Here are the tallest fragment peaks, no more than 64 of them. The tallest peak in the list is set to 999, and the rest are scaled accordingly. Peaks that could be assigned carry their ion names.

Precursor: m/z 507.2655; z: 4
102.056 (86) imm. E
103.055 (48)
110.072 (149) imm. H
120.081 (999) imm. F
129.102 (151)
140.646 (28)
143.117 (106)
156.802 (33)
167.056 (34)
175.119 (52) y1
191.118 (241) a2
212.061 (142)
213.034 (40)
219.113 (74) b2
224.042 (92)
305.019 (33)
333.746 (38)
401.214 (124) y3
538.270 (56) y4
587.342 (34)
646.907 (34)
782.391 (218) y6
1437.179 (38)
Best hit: FAGLGEKLDALEPFHPER
How sure: 0.90
Calculated monoisotopic mass: 2025.0320 Da; Precursor mass error: +0.5 ppm; Cleavages seen: 5 of 17; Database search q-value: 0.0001; Source protein: Signal recognition particle protein (ffh, P37105); Residues: 273-290; Taxon: Bacillus subtilis; Residues whose order the peaks leave open: F1-A2, G3-E12, P13-F14, P16-E17

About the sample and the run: Material from Bacillus subtilis subsp. subtilis str. 168 was analysed. Conditions of this sample: strain: 168. The peptides come from proteins digested with trypsin. Instrument: Q Exactive.